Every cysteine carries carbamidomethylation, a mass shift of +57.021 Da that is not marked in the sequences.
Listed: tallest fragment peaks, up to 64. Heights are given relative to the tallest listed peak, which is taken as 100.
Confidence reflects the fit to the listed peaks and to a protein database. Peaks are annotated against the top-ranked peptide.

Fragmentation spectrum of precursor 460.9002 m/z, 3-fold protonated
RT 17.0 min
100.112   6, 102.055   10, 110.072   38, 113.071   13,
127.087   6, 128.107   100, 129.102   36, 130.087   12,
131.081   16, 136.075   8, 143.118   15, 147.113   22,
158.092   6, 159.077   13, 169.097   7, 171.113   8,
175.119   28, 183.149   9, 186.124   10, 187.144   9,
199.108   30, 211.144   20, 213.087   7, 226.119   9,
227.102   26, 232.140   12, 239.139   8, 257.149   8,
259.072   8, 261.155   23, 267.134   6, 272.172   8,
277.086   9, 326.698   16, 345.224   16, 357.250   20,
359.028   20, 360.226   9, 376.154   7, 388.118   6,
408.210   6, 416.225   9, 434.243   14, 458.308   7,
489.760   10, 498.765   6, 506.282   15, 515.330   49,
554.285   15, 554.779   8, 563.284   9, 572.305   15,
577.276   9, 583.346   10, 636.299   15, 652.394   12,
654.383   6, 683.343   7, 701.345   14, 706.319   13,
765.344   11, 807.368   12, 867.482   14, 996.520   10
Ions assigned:
y1 +R: 175.12
y2 +G: 232.14
y3 +I: 345.22
y4 +I: 458.31
y5 +G: 515.33
y6 +H: 652.39
y6++: 326.70
y9 +GGT: 867.48
y9++: 434.24
y10 +E: 996.52
y10++: 498.77
y11++ +E: 563.28
y12+++ +P: 408.21
b2 +GT: 159.08
y1-NH3: 158.09
y10-H2O++: 489.76
y11-H2O++: 554.29
a2: 131.08
imm. E: 102.06
imm. H: 110.07
Rank 1: GTPEEGGTHGIIGR
Assignment confidence: very high
Modified residues: none | Formula: C57H93N19O21 | Calculated monoisotopic mass: 1379.6793 Da | Precursor mass error: -0.4 ppm | Intensity explained: 33% | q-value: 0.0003 | Protein match: phosphoglycerate dehydrogenase (PHATRDRAFT_27166, B7FY73) | Location: 259-272

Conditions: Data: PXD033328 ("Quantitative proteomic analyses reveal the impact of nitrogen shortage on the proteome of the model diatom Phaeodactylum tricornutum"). Organism of origin: Phaeodactylum tricornutum. The study provides a reference proteome of the model diatom Phaeodactylum tricornutum under nitrogen shortage. Cells were grown for 7 days in triplicate flasks in nitrogen-rich (10N10P) or nitrate-free (00N10P) artificial seawater medium, and proteomes were compared by label-free quantitative proteomics. Sample conditions: strain: Pt1 CCMP2561; material: cells; time: 7 days. Cleaved with trypsin. Which instrument and fragmentation? Q Exactive HF and HCD.